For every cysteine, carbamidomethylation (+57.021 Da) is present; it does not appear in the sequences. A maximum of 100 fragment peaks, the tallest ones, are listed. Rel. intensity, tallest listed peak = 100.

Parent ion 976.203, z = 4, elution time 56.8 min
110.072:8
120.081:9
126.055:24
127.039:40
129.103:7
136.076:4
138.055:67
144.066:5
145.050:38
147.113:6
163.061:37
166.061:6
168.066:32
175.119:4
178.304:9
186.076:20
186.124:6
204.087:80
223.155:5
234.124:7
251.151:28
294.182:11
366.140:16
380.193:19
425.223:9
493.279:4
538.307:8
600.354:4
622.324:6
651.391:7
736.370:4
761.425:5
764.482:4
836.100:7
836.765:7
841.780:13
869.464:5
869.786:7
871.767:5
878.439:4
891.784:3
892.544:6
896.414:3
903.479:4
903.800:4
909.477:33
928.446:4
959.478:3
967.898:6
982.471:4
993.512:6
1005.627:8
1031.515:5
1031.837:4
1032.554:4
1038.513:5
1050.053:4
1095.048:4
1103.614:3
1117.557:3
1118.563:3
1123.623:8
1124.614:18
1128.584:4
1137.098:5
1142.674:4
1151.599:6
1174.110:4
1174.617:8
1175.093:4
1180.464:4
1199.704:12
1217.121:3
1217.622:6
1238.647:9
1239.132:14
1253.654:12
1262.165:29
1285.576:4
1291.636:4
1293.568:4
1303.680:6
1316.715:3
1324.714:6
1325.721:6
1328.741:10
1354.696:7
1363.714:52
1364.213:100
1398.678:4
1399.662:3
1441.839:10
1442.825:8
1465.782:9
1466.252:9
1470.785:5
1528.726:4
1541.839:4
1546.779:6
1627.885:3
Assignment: LHELEN(+1378.48)CSVIEGHLQILLMFK, probability 90%
PTMs: an N-glycan of composition HexNAc2Hex6 on N6
Elemental formula: C165H269N31O72S2
Monoisotopic mass: 3900.7782 Da
Matched intensity: 58%
Bond coverage: 17 of 20
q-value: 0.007
Protein: Insulin receptor (INSR, P06213)
Position in protein: 47-67
Organism: Homo sapiens
Measured neutral mass: 3900.783 Da
Peak assignments:
147.113	y(1)
294.182	y(2)
425.223	y(3)
538.307	y(4)
651.391	y(5)
764.482	y(6)
892.544	y(7)
1005.627	y(8)
1142.674	y(9)
1199.704	y(10)
600.354	y(10)²⁺
1328.741	y(11)
1441.839	y(12)
1137.098	y(19)²⁺
251.151	b(2)
380.193	b(3)
493.279	b(4)
622.324	b(5)
736.370	b(6)
993.512	b(17)²⁺
1050.053	b(18)²⁺
129.103	y(1)-H2O
1128.584	y(19)-NH3²⁺
928.446	b(16)-NH3²⁺
223.155	a(2)
138.055	oxonium HexNAc fragment
144.066	oxonium HexNAc fragment
168.066	oxonium HexNAc-2H2O
186.076	oxonium HexNAc-H2O
204.087	oxonium HexNAc
366.140	oxonium HexHexNAc
841.780	Y0³⁺
909.477	Y1³⁺
1262.165	Y0²⁺
1363.714	Y1²⁺
110.072	immonium H
120.081	immonium F
1364.213	Y1²⁺ 13C

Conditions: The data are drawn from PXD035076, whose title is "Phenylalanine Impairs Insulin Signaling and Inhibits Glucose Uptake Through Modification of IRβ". The biological material was derived from Homo sapiens. The peptides result from digestion with trypsin. Instrument and fragmentation method: Orbitrap Fusion Lumos, HCD.